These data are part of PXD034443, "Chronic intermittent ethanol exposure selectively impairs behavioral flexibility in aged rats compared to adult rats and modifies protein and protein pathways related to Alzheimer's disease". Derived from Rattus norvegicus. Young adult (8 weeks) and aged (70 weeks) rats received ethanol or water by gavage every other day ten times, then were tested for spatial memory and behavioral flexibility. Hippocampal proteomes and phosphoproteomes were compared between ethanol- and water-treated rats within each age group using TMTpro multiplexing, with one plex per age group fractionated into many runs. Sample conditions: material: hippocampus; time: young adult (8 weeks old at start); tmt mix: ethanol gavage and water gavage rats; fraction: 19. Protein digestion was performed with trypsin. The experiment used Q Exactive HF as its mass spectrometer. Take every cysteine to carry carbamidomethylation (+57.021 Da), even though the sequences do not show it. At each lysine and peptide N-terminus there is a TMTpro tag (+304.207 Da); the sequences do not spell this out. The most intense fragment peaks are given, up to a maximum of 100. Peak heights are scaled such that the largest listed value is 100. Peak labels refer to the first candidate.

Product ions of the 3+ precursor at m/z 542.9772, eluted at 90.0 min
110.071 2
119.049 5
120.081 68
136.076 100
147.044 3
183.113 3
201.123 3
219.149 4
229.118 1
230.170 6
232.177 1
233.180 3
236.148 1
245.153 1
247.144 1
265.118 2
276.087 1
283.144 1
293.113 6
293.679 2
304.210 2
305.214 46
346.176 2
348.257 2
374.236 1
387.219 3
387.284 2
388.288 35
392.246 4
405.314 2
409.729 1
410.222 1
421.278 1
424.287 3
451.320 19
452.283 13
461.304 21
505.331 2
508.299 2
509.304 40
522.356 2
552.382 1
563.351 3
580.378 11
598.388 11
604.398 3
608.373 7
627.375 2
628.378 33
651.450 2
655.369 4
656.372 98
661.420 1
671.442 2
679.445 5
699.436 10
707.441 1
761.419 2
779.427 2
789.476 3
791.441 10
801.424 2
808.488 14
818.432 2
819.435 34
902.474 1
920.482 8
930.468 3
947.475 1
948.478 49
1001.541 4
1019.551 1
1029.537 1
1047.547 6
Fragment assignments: -
Call: not identified